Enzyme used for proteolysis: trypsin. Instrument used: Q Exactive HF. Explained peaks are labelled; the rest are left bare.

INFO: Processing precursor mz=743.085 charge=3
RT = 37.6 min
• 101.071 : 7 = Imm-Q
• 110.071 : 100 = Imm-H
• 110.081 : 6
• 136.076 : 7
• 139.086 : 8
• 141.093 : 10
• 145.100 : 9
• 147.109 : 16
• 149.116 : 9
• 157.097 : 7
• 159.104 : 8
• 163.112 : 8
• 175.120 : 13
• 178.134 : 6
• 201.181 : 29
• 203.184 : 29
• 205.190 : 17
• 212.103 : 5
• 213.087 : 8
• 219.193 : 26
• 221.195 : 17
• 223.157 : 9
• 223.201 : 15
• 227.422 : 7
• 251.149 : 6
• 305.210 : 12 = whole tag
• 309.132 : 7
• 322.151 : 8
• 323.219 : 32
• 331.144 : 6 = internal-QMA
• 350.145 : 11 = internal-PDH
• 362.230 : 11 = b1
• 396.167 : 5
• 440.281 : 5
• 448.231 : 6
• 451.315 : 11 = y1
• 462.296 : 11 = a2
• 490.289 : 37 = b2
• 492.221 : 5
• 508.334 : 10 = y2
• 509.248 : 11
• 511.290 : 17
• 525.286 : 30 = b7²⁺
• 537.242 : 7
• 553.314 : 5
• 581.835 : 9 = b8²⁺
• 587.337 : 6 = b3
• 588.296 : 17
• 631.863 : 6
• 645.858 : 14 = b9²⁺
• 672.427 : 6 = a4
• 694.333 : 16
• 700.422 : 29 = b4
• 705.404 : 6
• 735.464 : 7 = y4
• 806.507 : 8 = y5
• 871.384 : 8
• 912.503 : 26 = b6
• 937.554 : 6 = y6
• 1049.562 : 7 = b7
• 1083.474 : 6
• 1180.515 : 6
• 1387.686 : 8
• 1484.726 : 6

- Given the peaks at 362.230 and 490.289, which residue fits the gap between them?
  Observed difference: 128.059. Matching residue: glutamine (Q). Residue mass: 128.059.

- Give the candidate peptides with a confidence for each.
  [iTRAQ8plex]-GQPLPDHLQMAVQGK[iTRAQ8plex], very strong, 99%

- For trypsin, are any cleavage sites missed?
  It has none.